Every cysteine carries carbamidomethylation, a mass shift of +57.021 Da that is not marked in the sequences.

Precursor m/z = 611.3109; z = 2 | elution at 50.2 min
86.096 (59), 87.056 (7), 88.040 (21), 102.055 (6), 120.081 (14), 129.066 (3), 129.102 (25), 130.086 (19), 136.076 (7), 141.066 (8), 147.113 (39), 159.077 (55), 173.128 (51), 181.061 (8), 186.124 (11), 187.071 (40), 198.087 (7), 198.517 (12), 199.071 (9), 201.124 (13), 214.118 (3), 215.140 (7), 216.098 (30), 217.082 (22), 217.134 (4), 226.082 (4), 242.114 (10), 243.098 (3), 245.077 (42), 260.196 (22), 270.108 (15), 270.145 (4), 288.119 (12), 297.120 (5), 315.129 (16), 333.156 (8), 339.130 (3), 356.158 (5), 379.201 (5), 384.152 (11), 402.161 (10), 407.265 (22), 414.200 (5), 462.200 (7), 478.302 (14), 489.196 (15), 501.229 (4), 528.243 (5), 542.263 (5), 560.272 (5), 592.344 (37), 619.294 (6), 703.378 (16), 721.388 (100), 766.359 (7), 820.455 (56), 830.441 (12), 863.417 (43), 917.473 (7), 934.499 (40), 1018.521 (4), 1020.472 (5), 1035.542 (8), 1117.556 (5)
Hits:
1. DATNVENAFLK | 99%
Mods: none
Mass error: +2.9 ppm
Intensity explained: 70%
Bond coverage: 9 of 10
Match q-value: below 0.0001
From protein: Putative rab15, 13, 10, 1, 35, 5, and (A0A3Q0KV72)
Location: 154-164
Observed mass: 1220.607 Da
Residues whose order the peaks leave open: D1-A2
Fragment assignments: [(86.096, "imm(L/I)"), (87.056, "imm(N)"), (88.040, "a(1)"), (102.055, "imm(E)"), (120.081, "imm(F)"), (129.102, "y(1)-H2O"), (130.086, "y(1)-NH3"), (147.113, "y(1)"), (159.077, "a(2)"), (186.124, "int NV-CO"), (187.071, "b(2)"), (198.087, "int TN-H2O"), (214.118, "int NV"), (216.098, "int TN"), (260.196, "y(2)"), (270.108, "b(3)-H2O"), (288.119, "b(3)"), (297.120, "int ENA-H2O"), (315.129, "int ENA"), (333.156, "int NAF"), (384.152, "b(4)-H2O"), (402.161, "b(4)"), (407.265, "y(3)"), (414.200, "int VENA"), (462.200, "int ENAF"), (478.302, "y(4)"), (501.229, "b(5)"), (592.344, "y(5)"), (703.378, "y(6)-H2O"), (721.388, "y(6)"), (820.455, "y(7)"), (917.473, "y(8)-NH3"), (934.499, "y(8)"), (1018.521, "y(9)-NH3"), (1035.542, "y(9)")]

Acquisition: Species of origin: Schistosoma mansoni. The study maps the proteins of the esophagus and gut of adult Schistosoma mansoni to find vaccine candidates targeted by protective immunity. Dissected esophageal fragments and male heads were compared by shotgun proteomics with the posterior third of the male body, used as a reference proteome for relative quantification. The proteins were cleaved with trypsin.